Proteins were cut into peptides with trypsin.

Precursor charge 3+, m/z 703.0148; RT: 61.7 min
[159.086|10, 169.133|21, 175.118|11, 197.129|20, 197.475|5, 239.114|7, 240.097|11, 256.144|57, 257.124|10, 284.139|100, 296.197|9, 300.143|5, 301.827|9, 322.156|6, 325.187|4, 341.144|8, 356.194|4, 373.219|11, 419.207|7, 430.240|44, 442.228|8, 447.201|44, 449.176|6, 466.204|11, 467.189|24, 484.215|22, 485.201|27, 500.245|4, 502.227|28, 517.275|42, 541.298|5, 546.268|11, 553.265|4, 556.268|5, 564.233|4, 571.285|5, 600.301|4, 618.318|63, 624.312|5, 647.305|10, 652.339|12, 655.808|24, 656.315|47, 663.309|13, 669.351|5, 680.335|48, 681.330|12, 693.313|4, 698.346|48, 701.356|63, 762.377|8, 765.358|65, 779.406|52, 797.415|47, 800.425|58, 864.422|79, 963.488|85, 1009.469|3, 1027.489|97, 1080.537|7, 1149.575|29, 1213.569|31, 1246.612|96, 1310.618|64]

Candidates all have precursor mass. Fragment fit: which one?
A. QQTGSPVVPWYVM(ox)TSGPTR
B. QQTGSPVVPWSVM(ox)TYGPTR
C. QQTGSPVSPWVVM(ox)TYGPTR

A, that is, QQTGSPVVPWYVM(ox)TSGPTR. The number of matched b and y ions is 16 for A, 12 for B and 6 for C.

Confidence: 0.99
Fragment annotation: 169.133 internal-PV-CO, 175.118 y1, 197.129 internal-PV, 239.114 b2-H2O, 240.097 b2-NH3, 256.144 internal-PW-CO, 257.124 b2, 284.139 internal-PW, 296.197 internal-PVV, 341.144 b3-NH3, 356.194 y3-NH3, 373.219 y3, 430.240 y4, 447.201 internal-PWY, 484.215 b5-H2O, 485.201 b5-NH3, 500.245 y5-NH3, 502.227 b5, 517.275 y5, 546.268 internal-VPWY, 600.301 y6-H2O, 618.318 y6, 647.305 y11-NH3^2, 655.808 y11^2, 680.335 b7-H2O, 681.330 b7-NH3, 698.346 b7, 701.356 y7-CH4SO, 765.358 y7, 779.406 b8-H2O, 797.415 b8, 800.425 y8-CH4SO, 864.422 y8, 963.488 y9-CH4SO, 1009.469 y9-H2O, 1027.489 y9, 1080.537 b10, 1213.569 y10, 1246.612 y11-CH4SO, 1310.618 y11